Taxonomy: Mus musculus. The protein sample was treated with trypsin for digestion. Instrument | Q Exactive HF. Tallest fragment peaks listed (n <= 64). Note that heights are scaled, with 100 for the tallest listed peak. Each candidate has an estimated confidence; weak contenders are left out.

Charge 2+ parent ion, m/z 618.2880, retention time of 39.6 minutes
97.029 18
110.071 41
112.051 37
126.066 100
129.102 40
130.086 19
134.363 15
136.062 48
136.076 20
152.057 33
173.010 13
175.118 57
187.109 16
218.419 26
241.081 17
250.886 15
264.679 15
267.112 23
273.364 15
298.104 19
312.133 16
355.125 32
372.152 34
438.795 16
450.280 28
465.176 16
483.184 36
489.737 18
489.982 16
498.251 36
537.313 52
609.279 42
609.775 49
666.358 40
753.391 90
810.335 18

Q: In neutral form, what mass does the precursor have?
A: Evaluating 2 × (m/z − 1.00728) gives 1234.561 Da.

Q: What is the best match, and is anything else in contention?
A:
1. [Gln->pyro-Glu]-QEGGQSESFKR	very high

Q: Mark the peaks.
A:
| m/z | ion |
|---|---|
| 753.39 | y6 |
| 175.12 | y1 |
| 537.31 | y4 |
| 609.78 | p-17^2+ |
| 609.28 | p-18^2+ |
| 666.36 | y5 |
| 498.25 | y9^2+ |
| 483.18 | b5 |
| 372.15 | int(EGGQ) |
| 355.13 | b4 |
| 450.28 | y3 |
| 298.10 | b3 |
| 489.74 | y9-17^2+ |
| 241.08 | b2 |
| 465.18 | b5-18 |

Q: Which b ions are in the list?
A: b2, b3, b4 and b5.